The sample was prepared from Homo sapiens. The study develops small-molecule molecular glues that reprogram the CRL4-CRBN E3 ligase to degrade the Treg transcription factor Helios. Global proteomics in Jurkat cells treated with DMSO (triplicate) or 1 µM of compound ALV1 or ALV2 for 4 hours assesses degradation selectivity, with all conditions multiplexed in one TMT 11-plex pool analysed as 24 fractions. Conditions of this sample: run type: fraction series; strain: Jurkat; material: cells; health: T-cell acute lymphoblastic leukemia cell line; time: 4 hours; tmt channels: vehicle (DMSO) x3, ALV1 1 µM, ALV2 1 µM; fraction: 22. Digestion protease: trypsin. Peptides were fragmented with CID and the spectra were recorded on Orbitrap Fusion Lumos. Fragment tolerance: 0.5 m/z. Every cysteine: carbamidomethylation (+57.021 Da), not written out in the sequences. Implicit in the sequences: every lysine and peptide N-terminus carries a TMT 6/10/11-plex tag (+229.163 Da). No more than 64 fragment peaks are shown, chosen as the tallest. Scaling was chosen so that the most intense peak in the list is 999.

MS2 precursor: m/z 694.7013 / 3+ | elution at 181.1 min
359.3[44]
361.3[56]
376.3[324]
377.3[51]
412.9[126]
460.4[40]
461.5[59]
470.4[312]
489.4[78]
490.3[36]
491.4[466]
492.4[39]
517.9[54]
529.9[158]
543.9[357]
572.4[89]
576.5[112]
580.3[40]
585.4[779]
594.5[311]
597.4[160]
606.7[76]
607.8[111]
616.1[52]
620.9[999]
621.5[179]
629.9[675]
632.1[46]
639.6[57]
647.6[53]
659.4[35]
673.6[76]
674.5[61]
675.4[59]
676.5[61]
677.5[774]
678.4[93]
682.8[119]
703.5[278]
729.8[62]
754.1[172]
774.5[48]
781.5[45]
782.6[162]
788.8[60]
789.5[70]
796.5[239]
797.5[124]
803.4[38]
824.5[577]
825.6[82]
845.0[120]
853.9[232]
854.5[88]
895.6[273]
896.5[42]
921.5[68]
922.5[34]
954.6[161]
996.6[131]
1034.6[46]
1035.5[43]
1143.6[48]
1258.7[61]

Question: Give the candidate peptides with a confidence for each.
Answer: MVHVQDFTAFWDK (0.99)

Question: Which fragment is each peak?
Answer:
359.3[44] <unknown>
361.3[56] <b1>
376.3[324] <y1>
377.3[51] <y1 iso1>
412.9[126] <b5(2+) or y4(2+)>
460.4[40] <b2>
461.5[59] <unknown>
470.4[312] <b6(2+)>
489.4[78] <unknown>
490.3[36] <unknown>
491.4[466] <y2>
492.4[39] <y2 iso1>
517.9[54] <unknown>
529.9[158] <unknown>
543.9[357] <b7(2+)>
572.4[89] <y7(2+)>
576.5[112] <unknown>
580.3[40] <unknown>
585.4[779] <b8-H2O(2+)>
594.5[311] <b8(2+)>
597.4[160] <b3>
606.7[76] <unknown>
607.8[111] <unknown>
616.1[52] <unknown>
620.9[999] <b9-H2O(2+) or y8-H2O(2+)>
621.5[179] <unknown>
629.9[675] <y8(2+) or b9(2+)>
632.1[46] <unknown>
639.6[57] <unknown>
647.6[53] <unknown>
659.4[35] <y3-H2O>
673.6[76] <unknown>
674.5[61] <unknown>
675.4[59] <unknown>
676.5[61] <unknown>
677.5[774] <y3>
678.4[93] <unknown>
682.8[119] <unknown>
703.5[278] <b10(2+)>
729.8[62] <unknown>
754.1[172] <unknown>
774.5[48] <unknown>
781.5[45] <unknown>
782.6[162] <unknown>
788.8[60] <unknown>
789.5[70] <unknown>
796.5[239] <b11(2+) or a5>
797.5[124] <unknown>
803.4[38] <unknown>
824.5[577] <y4 or b5>
825.6[82] <unknown>
845.0[120] <b12-H2O(2+)>
853.9[232] <b12(2+)>
854.5[88] <unknown>
895.6[273] <y5>
896.5[42] <y5 iso1>
921.5[68] <b6-H2O>
922.5[34] <unknown>
954.6[161] <unknown>
996.6[131] <y6>
1034.6[46] <unknown>
1035.5[43] <unknown>
1143.6[48] <y7>
1258.7[61] <unknown>

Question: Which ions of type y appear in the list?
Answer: y1, y2, y3, y5, y6 and y7.

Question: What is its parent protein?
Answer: ATP-binding cassette sub-family C member 4 (ABCC4, O15439), residues 409 to 421.

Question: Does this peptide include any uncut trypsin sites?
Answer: No.

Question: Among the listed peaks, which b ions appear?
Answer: b1, b2, b3, b6, b7, b8, b10 and b12.